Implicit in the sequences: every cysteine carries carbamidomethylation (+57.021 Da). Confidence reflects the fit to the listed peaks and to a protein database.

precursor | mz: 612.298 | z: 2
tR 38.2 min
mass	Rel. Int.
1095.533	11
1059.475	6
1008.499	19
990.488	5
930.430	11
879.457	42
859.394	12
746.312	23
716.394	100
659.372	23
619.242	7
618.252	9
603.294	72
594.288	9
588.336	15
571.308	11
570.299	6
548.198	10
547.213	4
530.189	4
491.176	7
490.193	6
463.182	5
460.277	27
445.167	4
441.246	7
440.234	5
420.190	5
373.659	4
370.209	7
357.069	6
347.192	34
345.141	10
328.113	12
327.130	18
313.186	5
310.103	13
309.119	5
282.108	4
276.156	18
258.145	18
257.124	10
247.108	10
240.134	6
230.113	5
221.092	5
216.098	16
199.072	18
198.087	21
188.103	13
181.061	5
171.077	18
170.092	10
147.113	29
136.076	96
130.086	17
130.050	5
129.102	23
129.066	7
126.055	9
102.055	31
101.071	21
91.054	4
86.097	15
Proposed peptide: QSEYGAQLAEK
Reliability: 0.99
Mods: none
Chemical formula: C52H82N14O20
Monoisotopic mass: 1222.5830 Da
Intensity explained: 85%
Backbone bonds with an ion: 10 of 10
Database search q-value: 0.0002
Protein: Small ribosomal subunit protein uS4 (rpsD, D8E035)
Position in protein: 44-54
Organism: Segatella baroniae
Observed mass: 1222.581 Da
Fragment matches: 147.113 = y1+, 276.156 = y2+, 347.192 = y3+, 460.277 = y4+, 588.336 = y5+, 659.372 = y6+, 716.394 = y7+, 879.457 = y8+, 440.234 = y8++, 1008.499 = y9+, 1095.533 = y10+, 216.098 = b2+, 345.141 = b3+, 129.102 = y1-H2O+, 130.086 = y1-NH3+, 258.145 = y2-H2O+, 571.308 = y5-NH3+, 990.488 = y9-H2O+, 198.087 = b2-H2O+, 199.072 = b2-NH3+, 327.130 = b3-H2O+, 328.113 = b3-NH3+, 490.193 = b4-H2O+, 491.176 = b4-NH3+, 547.213 = b5-H2O+, 548.198 = b5-NH3+, 618.252 = b6-H2O+, 746.312 = b7-H2O+, 859.394 = b8-H2O+, 930.430 = b9-H2O+, 1059.475 = b10-H2O+, 101.071 = a1+, 188.103 = a2+, 603.294 = precursor-H2O++, 129.066 = GA internal, 221.092 = YG internal, 257.124 = GAQ internal, 313.186 = AQL internal, 370.209 = GAQL internal, 420.190 = YGAQ internal, 86.097 = imm(L/I), 102.055 = imm(E), 136.076 = imm(Y)

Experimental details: The sample was prepared from Segatella baroniae B14. Protein extraction, SDS-PAGE, in-gel tryptic digest, STAGE tips; nano-LC (C18, 110 min gradient) on Q Exactive HF-X, label-free quantification with MaxQuant. Conditions of this sample: strain: B14; material: cells; medium: M2-B. Digestion of the proteins employed trypsin. Fragmentation type: HCD.